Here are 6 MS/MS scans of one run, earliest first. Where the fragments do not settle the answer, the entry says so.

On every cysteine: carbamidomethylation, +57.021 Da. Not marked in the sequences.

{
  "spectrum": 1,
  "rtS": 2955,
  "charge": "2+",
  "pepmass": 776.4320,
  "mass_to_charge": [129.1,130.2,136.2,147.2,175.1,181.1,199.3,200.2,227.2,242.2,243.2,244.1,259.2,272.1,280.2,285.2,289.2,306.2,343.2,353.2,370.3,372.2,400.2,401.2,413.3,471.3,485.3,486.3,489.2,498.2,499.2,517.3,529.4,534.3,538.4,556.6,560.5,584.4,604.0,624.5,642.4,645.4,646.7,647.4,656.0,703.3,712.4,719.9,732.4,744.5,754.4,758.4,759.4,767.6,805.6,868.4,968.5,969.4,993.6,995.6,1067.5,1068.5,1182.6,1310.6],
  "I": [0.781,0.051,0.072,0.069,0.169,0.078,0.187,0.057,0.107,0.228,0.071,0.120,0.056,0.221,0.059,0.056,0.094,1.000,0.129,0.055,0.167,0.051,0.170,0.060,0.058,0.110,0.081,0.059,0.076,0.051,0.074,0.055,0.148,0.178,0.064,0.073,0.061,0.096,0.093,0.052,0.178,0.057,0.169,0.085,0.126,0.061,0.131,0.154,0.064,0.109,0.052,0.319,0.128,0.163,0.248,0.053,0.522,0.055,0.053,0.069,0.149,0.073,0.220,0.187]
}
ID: LKQDVYYLEKPR
Estimated confidence: 0.99
Modified residues: none; Elemental formula: C72H114N18O20; Calculated mass: 1550.8457 Da; Explained intensity: 43%
Interpreted peaks: 136.2 Y immonium, 175.1 y1, 242.2 b2, 272.1 y2, 353.2 b3-17, 370.3 b3, 400.2 y3, 401.2 y3 isotope, 485.3 b4, 529.4 y4, 534.3 y8^2, 584.4 b5, 624.5 y5-18, 642.4 y5, 656.0 y10^2, 719.9 y11^2, 767.6 p-18^2, 805.6 y6, 968.5 y7, 969.4 y7 isotope, 995.6 a8, 1067.5 y8, 1068.5 y8 isotope, 1182.6 y9, 1310.6 y10

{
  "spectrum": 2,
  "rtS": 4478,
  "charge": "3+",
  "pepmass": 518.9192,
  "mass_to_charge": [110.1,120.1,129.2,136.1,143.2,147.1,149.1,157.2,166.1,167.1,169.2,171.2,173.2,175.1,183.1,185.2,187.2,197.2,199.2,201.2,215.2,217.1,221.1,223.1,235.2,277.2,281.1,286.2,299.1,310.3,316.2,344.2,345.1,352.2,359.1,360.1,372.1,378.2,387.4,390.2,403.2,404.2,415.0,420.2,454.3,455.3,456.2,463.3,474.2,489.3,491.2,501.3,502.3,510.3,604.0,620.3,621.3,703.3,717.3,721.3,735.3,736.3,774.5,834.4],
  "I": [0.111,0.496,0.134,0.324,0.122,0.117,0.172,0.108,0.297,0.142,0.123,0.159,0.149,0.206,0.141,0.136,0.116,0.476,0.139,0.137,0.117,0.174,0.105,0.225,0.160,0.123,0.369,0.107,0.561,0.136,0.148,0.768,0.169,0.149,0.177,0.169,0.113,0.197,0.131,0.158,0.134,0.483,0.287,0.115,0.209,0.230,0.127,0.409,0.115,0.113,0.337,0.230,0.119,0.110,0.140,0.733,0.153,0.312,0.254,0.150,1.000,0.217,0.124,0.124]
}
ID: EITFEPNQTAYNK
Estimated confidence: 0.40
Interpreted peaks: 120.1 F immonium, 136.1 Y immonium, 147.1 y1, 215.2 a2, 316.2 a3, 344.2 b3, 359.1 b6^2, 491.2 b4, 620.3 b5, 621.3 b5 isotope, 717.3 b6

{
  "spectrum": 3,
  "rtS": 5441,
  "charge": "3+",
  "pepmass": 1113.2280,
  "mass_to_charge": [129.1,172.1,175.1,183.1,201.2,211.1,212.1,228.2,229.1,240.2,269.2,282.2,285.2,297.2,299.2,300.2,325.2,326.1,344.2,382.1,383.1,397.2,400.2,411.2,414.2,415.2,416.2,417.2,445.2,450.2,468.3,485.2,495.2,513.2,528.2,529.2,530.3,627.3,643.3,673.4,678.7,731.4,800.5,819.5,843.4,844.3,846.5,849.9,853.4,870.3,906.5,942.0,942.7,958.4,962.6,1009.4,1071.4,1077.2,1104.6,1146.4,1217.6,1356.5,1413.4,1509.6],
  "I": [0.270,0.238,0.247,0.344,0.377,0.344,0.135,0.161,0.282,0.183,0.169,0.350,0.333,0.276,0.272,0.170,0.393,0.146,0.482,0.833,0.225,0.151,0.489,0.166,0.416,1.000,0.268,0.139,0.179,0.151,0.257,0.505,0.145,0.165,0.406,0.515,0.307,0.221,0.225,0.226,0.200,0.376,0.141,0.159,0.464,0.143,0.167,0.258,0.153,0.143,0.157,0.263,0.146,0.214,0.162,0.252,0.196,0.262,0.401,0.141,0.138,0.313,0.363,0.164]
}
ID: EVNGLPLAYLDSAASAQKPNQVIDAESAFYR
Estimated confidence: 0.90
Modified residues: none; Elemental formula: C148H229N39O49; Calculated mass: 3336.6626 Da; Explained intensity: 38%
Interpreted peaks: 175.1 y1, 201.2 a2, 211.1 b2-18, 229.1 b2, 325.2 b3-18, 382.1 b4-18, 383.1 b4-18 isotope, 400.2 b4, 468.3 y3-17, 485.2 y3, 495.2 b5-18, 513.2 b5, 643.3 y5, 819.5 y14^2, 843.4 y7, 844.3 y7 isotope, 958.4 y8, 962.6 y17^2, 1071.4 y9, 1077.2 y20^2, 1413.4 y26^2, 1509.6 y13

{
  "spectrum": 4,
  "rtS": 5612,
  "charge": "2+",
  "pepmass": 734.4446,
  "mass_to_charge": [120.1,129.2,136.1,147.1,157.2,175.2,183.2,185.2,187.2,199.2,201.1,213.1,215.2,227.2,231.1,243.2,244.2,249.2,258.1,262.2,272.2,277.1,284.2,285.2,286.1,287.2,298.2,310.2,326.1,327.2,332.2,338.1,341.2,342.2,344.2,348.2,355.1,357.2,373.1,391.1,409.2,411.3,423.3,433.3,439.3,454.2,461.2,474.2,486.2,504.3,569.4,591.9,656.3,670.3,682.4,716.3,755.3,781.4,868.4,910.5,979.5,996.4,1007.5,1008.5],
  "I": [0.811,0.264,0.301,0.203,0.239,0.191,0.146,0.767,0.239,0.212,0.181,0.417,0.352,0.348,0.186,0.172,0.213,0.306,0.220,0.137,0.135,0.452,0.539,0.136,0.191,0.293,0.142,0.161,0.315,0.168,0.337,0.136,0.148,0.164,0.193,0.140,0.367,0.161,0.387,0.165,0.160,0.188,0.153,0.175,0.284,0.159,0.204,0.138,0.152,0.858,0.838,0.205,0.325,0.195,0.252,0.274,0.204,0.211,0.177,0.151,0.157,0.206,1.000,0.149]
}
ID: LAFEPEVIPVLLK
Estimated confidence: 0.99
Modified residues: none; Elemental formula: C72H118N14O18; Calculated mass: 1466.8749 Da; Explained intensity: 42%
Interpreted peaks: 120.1 F immonium, 147.1 y1, 157.2 a2, 185.2 b2, 243.2 y2-17, 332.2 b3, 355.1 y3-18, 373.1 y3, 433.3 a4, 461.2 b4, 504.3 y9^2, 569.4 y5, 682.4 y6, 781.4 y7, 910.5 y8, 996.4 b9, 1007.5 y9, 1008.5 y9 isotope

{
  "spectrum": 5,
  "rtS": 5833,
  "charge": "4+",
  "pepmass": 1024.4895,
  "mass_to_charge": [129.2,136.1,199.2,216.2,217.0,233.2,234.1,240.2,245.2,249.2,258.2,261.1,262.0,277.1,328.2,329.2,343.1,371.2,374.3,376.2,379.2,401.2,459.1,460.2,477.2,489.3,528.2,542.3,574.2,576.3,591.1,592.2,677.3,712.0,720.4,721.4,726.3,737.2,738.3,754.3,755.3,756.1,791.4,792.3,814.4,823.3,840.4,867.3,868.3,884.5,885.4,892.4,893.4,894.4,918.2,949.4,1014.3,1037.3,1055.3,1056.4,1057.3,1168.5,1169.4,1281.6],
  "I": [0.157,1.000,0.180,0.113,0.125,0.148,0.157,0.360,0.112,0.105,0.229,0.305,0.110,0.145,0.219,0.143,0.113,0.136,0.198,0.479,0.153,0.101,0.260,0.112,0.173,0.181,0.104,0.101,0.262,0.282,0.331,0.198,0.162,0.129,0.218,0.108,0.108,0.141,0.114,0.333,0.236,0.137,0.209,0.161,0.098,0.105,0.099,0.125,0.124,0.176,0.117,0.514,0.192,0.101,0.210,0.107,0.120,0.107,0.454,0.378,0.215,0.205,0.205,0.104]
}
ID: GSIIANM[Oxidation]LQEHDNPFTLYPYDTNYLIYTNTSDLNK
Estimated confidence: 0.90
Modified residues: oxidation on M7; Elemental formula: C183H272N44O61S; Calculated mass: 4093.9255 Da; Explained intensity: 42%
Interpreted peaks: 136.1 Y immonium, 240.2 b3-18, 245.2 y4^2, 258.2 b3, 261.1 y2, 371.2 b4, 374.3 y3, 489.3 y4, 576.3 y5, 677.3 y6, 720.4 b13^2, 791.4 y7, 892.4 y8, 893.4 y8 isotope, 949.4 b17^2, 1055.3 y9, 1056.4 y9 isotope, 1168.5 y10, 1281.6 y11

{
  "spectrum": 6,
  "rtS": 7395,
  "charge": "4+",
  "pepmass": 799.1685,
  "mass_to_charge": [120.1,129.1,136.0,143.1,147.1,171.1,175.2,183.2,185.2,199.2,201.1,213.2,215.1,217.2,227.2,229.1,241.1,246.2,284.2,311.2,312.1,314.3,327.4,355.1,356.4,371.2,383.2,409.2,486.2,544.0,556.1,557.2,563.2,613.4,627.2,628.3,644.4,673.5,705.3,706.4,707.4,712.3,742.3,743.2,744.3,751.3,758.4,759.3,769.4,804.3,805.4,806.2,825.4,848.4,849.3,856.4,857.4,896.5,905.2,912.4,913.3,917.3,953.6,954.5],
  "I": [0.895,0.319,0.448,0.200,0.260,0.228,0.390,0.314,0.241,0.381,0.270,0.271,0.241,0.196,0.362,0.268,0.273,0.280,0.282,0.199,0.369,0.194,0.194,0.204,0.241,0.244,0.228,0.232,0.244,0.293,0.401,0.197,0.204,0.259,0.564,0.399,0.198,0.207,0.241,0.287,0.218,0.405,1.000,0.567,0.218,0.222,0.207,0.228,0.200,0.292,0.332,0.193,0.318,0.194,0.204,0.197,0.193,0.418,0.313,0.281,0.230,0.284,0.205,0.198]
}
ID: EKHPTIPIGLLM[Oxidation]YANLVFNNGIDAFYAR
Estimated confidence: 0.90
Modified residues: oxidation on M12; Elemental formula: C148H225N37O40S; Calculated mass: 3192.6430 Da; Explained intensity: 36%
Interpreted peaks: 120.1 F immonium, 136.0 Y immonium, 175.2 y1, 241.1 b2-17, 246.2 y2, 314.3 y5^2, 409.2 y3, 544.0 b10^2, 556.1 y4, 557.2 y4 isotope, 627.2 y5, 644.4 y11^2, 706.4 b6, 742.3 y6, 743.2 y6 isotope, 848.4 b15^2, 912.4 y8

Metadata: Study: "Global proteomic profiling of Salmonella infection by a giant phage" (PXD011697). Sample from Salmonella phage SPN3US. The protease used was trypsin. Instrument = Orbitrap Fusion Lumos. MS2 resolution: low (0.5 m/z tolerance).